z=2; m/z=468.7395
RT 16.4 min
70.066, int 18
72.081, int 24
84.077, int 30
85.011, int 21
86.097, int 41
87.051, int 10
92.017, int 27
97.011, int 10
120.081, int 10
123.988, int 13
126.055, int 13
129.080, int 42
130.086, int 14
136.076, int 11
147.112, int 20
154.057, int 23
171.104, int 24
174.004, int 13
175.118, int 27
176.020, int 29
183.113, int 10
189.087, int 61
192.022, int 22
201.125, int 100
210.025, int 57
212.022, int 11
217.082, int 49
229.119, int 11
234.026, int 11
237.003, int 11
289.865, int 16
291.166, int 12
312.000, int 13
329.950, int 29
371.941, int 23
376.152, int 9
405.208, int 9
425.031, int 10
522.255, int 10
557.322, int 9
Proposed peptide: SEVVEM[+15.9949]VK (confidence 90%)
Formula: C39H69N9O15S
Precursor error: +1.1 ppm
Bonds covered: 3 of 7
From protein: Phospholipid-transporting ATPase IA (Atp8a1, P70704)
Species: Mus musculus
Measured neutral mass: 935.464 Da
Order not shown by the fragments: S1-E2, E5-V7
Annotated peaks:
72.081: Imm-V
130.086: y1-NH3
147.112: y1
189.087: a2
217.082: b2
522.255: y4

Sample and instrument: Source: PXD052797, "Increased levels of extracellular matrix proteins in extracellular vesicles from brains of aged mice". The sample was prepared from Mus musculus. Sample conditions: strain: C57BL/6J; material: brain extracellular vesicles. Digestion was done with trypsin. These spectra were measured on Q Exactive HF.